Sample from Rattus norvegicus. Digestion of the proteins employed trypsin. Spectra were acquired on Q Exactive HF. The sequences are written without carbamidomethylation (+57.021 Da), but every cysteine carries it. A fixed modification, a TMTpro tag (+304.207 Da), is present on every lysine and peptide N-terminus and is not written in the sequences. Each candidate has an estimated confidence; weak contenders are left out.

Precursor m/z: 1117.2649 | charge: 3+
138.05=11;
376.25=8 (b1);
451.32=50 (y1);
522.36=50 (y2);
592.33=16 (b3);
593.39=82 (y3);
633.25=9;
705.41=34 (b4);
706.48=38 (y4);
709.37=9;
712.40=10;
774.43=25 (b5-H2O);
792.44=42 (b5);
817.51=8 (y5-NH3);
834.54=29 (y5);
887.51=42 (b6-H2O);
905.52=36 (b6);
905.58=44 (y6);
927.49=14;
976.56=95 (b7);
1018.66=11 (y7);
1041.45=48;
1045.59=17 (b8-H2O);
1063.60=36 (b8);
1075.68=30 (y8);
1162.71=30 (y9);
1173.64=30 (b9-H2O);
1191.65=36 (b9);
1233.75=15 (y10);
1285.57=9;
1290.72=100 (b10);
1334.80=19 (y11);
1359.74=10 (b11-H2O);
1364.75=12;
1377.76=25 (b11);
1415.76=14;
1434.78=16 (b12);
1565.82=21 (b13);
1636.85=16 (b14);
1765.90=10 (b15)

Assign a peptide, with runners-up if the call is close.
ASEISIASQVSGMAESYTASGIAQIAAK
Estimated confidence: 0.99
Alternative assignments: none

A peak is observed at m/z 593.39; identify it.
m/z 593.39 = y3; the last 3 residues (AAK), charge 1+.

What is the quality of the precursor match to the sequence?
Taking 1117.2650 as the calculated m/z, the error equals -0.1 ppm.

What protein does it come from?
Phosphatidylinositol transfer protein, membrane-associated 2 (Pitpnm2, F1LXD6), residues 869 to 896.

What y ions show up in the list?
y1, y2, y3, y4, y5, y6, y7, y8, y9, y10 and y11.